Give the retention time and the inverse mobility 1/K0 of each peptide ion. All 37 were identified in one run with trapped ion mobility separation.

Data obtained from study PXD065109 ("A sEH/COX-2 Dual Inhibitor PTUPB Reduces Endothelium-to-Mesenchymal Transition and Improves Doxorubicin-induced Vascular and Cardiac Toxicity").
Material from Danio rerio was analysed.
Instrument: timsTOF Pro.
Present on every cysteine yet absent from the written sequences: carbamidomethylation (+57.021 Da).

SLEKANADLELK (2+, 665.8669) RT 63.0 min; 1/K0 = 0.962
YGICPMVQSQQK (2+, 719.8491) RT 51.6 min; 1/K0 = 0.957
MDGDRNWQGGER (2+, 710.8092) RT 21.0 min; 1/K0 = 0.925
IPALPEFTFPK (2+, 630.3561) RT 67.8 min; 1/K0 = 0.898
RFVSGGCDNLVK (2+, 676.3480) RT 26.8 min; 1/K0 = 0.944
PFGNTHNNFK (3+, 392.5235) RT 22.1 min; 1/K0 = 0.724
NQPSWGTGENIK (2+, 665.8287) RT 28.3 min; 1/K0 = 0.911
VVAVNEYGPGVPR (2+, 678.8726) RT 51.4 min; 1/K0 = 0.927
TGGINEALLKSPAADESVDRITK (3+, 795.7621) RT 68.1 min; 1/K0 = 0.941
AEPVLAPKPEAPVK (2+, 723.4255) RT 63.1 min; 1/K0 = 1.013
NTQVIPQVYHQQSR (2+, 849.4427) RT 60.1 min; 1/K0 = 1.064
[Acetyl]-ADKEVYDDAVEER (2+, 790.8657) RT 42.4 min; 1/K0 = 0.979
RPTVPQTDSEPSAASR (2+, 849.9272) RT 22.3 min; 1/K0 = 1.036
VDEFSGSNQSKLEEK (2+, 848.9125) RT 24.2 min; 1/K0 = 1.048
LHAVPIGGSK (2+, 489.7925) RT 24.5 min; 1/K0 = 0.795
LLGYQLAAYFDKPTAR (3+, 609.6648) RT 68.2 min; 1/K0 = 0.874
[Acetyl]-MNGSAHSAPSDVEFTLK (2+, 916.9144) RT 57.5 min; 1/K0 = 1.153
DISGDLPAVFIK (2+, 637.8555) RT 66.9 min; 1/K0 = 0.890
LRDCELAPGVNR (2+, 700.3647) RT 26.1 min; 1/K0 = 0.967
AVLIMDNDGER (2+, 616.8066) RT 32.0 min; 1/K0 = 0.892
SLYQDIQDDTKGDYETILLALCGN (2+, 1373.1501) RT 67.5 min; 1/K0 = 1.325
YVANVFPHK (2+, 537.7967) RT 29.3 min; 1/K0 = 0.847
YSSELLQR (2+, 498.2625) RT 28.0 min; 1/K0 = 0.803
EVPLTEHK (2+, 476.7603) RT 20.7 min; 1/K0 = 0.800
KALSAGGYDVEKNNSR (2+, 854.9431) RT 21.9 min; 1/K0 = 1.026
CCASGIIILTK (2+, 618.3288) RT 60.6 min; 1/K0 = 0.907
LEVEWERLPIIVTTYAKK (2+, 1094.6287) RT 68.5 min; 1/K0 = 1.227
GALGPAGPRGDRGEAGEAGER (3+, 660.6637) RT 21.5 min; 1/K0 = 0.777
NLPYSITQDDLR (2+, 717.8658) RT 57.6 min; 1/K0 = 0.969
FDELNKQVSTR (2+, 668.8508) RT 24.9 min; 1/K0 = 0.942
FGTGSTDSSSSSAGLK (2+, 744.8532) RT 24.0 min; 1/K0 = 0.989
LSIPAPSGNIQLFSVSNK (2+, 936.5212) RT 66.9 min; 1/K0 = 1.119
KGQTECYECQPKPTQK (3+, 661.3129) RT 19.0 min; 1/K0 = 0.842
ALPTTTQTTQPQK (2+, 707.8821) RT 23.1 min; 1/K0 = 0.962
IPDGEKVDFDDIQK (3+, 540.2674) RT 61.9 min; 1/K0 = 0.790
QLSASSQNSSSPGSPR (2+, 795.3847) RT 20.0 min; 1/K0 = 0.964
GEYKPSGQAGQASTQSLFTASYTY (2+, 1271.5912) RT 58.0 min; 1/K0 = 1.229